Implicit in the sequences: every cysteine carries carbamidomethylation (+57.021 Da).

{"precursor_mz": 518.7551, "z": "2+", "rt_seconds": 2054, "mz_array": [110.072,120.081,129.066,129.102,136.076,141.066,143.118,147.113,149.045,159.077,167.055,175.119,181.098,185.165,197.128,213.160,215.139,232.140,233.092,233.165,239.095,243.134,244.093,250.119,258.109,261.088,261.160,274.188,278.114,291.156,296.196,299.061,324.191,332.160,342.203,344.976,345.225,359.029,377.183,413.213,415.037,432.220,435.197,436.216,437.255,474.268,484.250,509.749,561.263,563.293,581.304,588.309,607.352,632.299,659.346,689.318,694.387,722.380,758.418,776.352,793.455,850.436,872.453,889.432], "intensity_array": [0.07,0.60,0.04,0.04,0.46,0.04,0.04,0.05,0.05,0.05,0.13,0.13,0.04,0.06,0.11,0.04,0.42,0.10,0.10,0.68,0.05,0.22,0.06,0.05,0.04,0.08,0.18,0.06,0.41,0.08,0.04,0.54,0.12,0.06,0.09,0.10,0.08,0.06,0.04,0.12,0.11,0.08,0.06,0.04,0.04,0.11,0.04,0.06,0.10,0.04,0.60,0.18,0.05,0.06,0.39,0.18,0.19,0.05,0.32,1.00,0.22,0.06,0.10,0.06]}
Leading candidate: FLSGAEAEGR (very strong)
Modified residues: none
Elemental formula: C44H69N13O16
Calculated monoisotopic mass: 1035.4985 Da
Error: -2.8 ppm
Matched intensity: 34%
Bond coverage: 8 of 9
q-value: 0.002
Observed mass: 1035.496 Da
Matched peaks: 175.119 y1 | 232.140 y2 | 432.220 y4 | 561.263 y5 | 632.299 y6 | 689.318 y7 | 776.352 y8 | 889.432 y9 | 261.160 b2 | 436.216 y9-H2O 2+ | 233.165 a2 | 509.749 prec-H2O 2+ | 258.109 GAE internal | 120.081 immonium F
Looks chimeric with: EIVLPAHEK/2 at m/z 518.30, with 147.113 y1 | 243.134 b2 | 342.203 b3 | 413.213 y3 | 484.250 y4 | 581.304 y5 | 694.387 y6 | 793.455 y7

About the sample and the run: Derived from Marchantia polymorpha. Sample details: run type: fraction series; material: thallus with rhizoids; pooled conditions: Tak-1, Tak-2, Mpfer-1, Mpmri-1; extract: strong cation exchange fractionation; fraction: SCX fraction 6. Proteolysis was carried out with trypsin. Which instrument and fragmentation? Q Exactive Plus and HCD.